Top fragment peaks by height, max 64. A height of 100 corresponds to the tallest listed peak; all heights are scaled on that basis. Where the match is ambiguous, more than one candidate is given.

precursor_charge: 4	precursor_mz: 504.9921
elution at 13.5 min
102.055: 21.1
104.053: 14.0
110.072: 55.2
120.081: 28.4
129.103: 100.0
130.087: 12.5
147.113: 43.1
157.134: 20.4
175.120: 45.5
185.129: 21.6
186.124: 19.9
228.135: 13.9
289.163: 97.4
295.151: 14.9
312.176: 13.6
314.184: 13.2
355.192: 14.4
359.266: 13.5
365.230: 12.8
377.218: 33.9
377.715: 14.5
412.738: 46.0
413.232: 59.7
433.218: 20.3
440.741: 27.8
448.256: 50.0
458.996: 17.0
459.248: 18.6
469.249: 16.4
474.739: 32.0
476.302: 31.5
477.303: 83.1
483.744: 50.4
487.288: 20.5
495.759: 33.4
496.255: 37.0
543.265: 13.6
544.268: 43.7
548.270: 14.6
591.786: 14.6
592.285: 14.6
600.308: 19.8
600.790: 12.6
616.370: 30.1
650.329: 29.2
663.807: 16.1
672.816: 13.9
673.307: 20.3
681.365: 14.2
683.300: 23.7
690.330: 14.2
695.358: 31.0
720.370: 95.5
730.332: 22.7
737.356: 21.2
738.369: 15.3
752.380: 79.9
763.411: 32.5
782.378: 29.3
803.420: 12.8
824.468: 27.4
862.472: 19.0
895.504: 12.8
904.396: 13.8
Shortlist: {"TGRDGIHGATFSSGEMTHR": "almost certain, 99%"}
Modified residues: none
Chemical formula: C82H129N29O29S
Mass error: +8.0 ppm
Bonds covered: 12 of 18
Order not fixed by the main ion series: T1-I6, G8-A9
Assigned peaks: imm E = 102.055; imm M = 104.053; imm H = 110.072; imm F = 120.081; y1 = 175.120; y2-NH3 = 295.151; y2 = 312.176; y3 = 413.232; b9 2+ = 433.218; b10-H2O 2+ = 474.739; b10 2+ = 483.744; y4 = 544.268; b11-H2O 2+ = 548.270; b12-H2O 2+ = 591.786; b12-NH3 2+ = 592.285; b6 = 600.308; b12 2+ = 600.790; b14-H2O 2+ = 663.807; b14 2+ = 672.816; y5 = 673.307; y6 = 730.332; b7 = 737.356; y8 = 904.396
Further peaks fit a co-eluting peptide: IAAHAADLVK (2+), giving y1 = 147.113; b2 = 185.129; y3 = 359.266; y6 = 616.370; b7 = 650.329; b8 = 763.411; y8 = 824.468; y9 = 895.504

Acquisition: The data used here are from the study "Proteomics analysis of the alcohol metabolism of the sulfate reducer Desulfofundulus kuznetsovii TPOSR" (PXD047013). Sample source (organism): Desulfofundulus sp. TPOSR. Experimental condition: strain: TPOSR (DSM 110707); genome: GCF_011393055.1; material: cells; treatment: lactate (20 mM) as electron donor; time: mid-exponential phase. The protease here was trypsin. Instrument used: Orbitrap Exploris 480. Fragmentation used: HCD.